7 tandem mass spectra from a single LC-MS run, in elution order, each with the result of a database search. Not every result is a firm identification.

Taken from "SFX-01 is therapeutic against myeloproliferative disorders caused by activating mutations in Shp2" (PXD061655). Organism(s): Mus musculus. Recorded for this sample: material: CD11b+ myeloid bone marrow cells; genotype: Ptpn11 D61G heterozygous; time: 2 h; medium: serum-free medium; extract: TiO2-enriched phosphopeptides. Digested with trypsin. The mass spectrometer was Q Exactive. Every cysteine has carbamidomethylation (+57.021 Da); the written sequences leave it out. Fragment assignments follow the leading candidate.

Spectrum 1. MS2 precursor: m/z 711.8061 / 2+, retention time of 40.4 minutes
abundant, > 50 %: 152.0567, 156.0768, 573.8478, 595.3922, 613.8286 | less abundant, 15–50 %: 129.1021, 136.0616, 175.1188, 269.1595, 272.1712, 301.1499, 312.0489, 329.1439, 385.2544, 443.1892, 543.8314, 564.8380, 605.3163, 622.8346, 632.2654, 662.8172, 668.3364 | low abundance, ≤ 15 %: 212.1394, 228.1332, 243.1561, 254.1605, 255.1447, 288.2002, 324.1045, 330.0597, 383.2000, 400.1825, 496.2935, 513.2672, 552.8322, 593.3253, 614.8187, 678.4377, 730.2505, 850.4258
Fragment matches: none made
Candidates, best first: no reliable match

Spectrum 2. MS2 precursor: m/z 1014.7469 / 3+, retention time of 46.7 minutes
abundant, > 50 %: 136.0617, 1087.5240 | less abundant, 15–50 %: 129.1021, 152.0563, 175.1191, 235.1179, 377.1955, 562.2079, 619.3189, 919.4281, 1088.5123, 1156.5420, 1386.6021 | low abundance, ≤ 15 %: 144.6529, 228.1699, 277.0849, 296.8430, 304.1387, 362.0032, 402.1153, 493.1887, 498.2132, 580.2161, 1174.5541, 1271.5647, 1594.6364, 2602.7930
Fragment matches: y(1)+ at 175.1191; int. VK at 228.1699; int. PH at 235.1179; b(2)+ at 277.0849; y(3)+ at 377.1955; int. PHS(ph) at 402.1153; b(4)-H2O+ at 493.1887; b(5)-H3PO4+ at 580.2161; y(5)+ at 619.3189; y(8)+ at 919.4281; y(10)+ at 1087.5240; y(11)-H3PO4+ at 1156.5420; y(12)-H3PO4+ at 1271.5647; y(13)-H3PO4+ at 1386.6021; y(14)-H2O+ at 1594.6364
Candidates, best first:
1) EM(ox)PHS(ph)PSGPESVVKDDS(ph)PAANDLEMAR [65%]
2) EM(ox)PHSPSGPES(ph)VVKDDS(ph)PAANDLEMAR [15%]
3) EM(ox)PHSPS(ph)GPESVVKDDS(ph)PAANDLEMAR [10%]
Localization is not certain.
Protein match: Sp110 nuclear body protein (Sp110, Q8BVK9)

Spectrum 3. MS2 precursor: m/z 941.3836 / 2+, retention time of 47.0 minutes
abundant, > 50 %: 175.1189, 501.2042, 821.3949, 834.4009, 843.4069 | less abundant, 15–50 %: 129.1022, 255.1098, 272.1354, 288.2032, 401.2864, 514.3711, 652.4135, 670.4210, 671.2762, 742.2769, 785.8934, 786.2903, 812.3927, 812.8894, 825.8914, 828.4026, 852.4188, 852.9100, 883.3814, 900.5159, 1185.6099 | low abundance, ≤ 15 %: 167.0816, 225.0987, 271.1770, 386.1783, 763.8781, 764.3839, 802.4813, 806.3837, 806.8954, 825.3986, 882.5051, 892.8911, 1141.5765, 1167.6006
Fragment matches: y(1)+ at 175.1189; b(2)-NH3+ at 255.1098; y(2)-NH3+ at 271.1770; b(2)+ at 272.1354; y(2)+ at 288.2032; b(4)+ at 386.1783; y(3)+ at 401.2864; b(5)+ at 501.2042; y(4)+ at 514.3711; y(6)-H3PO4+ at 670.4210; b(7)-H3PO4+ at 671.2762; y(8)-H3PO4+ at 900.5159
Candidates, best first:
1) DRGGDTS(ph)DTESS(ph)IIIR [60%]
2) DRGGDTS(ph)DTES(ph)SIIIR [25%]
3) DRGGDT(ph)SDTESS(ph)IIIR [10%]
Localization is not certain.
Protein match: Nuclear autoantigen Sp-100 (Sp100, O35892)

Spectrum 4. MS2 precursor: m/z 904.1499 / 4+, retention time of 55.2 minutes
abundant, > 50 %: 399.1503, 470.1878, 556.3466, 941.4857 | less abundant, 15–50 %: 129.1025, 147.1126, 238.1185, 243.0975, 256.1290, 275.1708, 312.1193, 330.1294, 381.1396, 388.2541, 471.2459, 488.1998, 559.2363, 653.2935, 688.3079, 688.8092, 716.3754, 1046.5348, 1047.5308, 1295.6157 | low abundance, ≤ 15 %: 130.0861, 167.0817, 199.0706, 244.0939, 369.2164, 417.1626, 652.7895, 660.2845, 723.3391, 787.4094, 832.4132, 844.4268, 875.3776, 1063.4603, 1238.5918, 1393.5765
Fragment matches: none made
Candidates, best first: unidentified

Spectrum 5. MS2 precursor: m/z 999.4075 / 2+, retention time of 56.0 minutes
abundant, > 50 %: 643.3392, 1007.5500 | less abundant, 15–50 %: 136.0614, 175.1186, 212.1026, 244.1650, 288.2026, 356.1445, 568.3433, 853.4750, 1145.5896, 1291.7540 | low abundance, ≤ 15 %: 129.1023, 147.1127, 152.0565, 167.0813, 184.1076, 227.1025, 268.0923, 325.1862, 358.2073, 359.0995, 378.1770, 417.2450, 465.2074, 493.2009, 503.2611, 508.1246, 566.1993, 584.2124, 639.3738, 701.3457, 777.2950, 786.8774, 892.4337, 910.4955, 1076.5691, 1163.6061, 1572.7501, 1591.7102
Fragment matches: y(1)+ at 175.1186; a(2)+ at 184.1076; b(2)+ at 212.1026; int. PE at 227.1025; y(2)+ at 288.2026; int. PEE at 356.1445; b(4)-H3PO4+ at 378.1770; y(3)+ at 417.2450; y(5)+ at 643.3392; y(7)+ at 853.4750; y(8)+ at 910.4955; y(9)+ at 1007.5500; y(10)-H3PO4+ at 1076.5691; y(11)-H3PO4+ at 1163.6061
Candidates, best first:
1) PNPS(ph)CTSS(ph)PGPLPEEIR [70%]
2) PNPSCT(ph)SS(ph)PGPLPEEIR [20%]
Localization is not certain.
Protein match: Src kinase-associated phosphoprotein 2 (Skap2, Q3UND0)

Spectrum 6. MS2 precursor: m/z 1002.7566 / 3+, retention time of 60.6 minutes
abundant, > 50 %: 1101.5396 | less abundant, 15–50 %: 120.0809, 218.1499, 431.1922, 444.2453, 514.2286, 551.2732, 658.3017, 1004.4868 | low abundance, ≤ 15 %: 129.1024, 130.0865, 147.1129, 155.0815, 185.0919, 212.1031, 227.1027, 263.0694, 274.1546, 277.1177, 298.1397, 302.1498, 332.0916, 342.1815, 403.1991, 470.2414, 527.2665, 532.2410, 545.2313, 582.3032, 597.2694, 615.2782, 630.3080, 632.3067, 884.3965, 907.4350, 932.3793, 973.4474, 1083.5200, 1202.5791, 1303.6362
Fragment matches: imm F at 120.0809; y(1)-H2O+ at 129.1024; y(1)-NH3+ at 130.0865; y(1)+ at 147.1129; int. PG at 155.0815; int. NP at 212.1031; y(2)+ at 218.1499; int. PE at 227.1027; b(2)+ at 263.0694; int. FE at 277.1177; int. PEA at 298.1397; int. PGF at 302.1498; b(3)-H3PO4+ at 332.0916; int. PPF at 342.1815; int. PGFE at 431.1922; y(4)+ at 444.2453; int. PPFQ at 470.2414; int. PGFET at 532.2410; y(10)++ at 551.2732; y(6)-NH3+ at 615.2782; y(6)+ at 632.3067; int. PPFQGM at 658.3017; y(8)+ at 907.4350; b(9)-H3PO4+ at 932.3793; y(9)+ at 1004.4868; y(10)-H2O+ at 1083.5200; y(10)+ at 1101.5396; y(11)+ at 1202.5791; y(12)+ at 1303.6362
Candidates, best first:
1) M(ox)DS(ph)SNTQGIENPGFETTPPFQGMPEAK [45%]
2) M(ox)DSS(ph)NTQGIENPGFETTPPFQGMPEAK [25%]
3) M(ox)DSSNT(ph)QGIENPGFETTPPFQGMPEAK [15%]
Localization is not certain.
Protein match: V-set immunoregulatory receptor (Vsir, A0A171EBK7)

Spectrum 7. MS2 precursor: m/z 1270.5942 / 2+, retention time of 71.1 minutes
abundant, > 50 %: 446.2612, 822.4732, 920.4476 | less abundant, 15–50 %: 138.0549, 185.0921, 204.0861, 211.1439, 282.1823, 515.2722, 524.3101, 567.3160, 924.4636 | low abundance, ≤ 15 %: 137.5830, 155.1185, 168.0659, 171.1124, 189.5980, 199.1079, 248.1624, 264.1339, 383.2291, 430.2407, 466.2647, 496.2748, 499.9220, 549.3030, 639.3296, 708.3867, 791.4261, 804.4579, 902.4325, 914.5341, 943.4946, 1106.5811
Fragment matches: a(2)+ at 171.1124; int. PS at 185.0921; b(2)+ at 199.1079; int. PL at 211.1439; y(2)+ at 248.1624; int. PLA at 282.1823; y(4)+ at 446.2612; int. PSPLA at 466.2647; b(5)+ at 496.2748; y(5)-H3PO4+ at 515.2722; int. PLALE at 524.3101; b(6)-H2O+ at 549.3030; b(6)+ at 567.3160; b(8)-H2O+ at 791.4261; y(8)-H3PO4+ at 822.4732; y(8)-H2O+ at 902.4325; y(8)+ at 920.4476; b(9)+ at 924.4636; b(11)-H2O+ at 1106.5811
Candidates, best first:
1) TPSPLALEDTVELSS(ph)PPLS(ph)PTTK [70%]
2) TPSPLALEDT(ph)VELSSPPLS(ph)PTTK [10%]
3) TPSPLALEDTVELS(ph)SPPLS(ph)PTTK [10%]
Localization is not certain.
Protein match: Lymphocyte-specific protein 1 (Lsp1, P19973)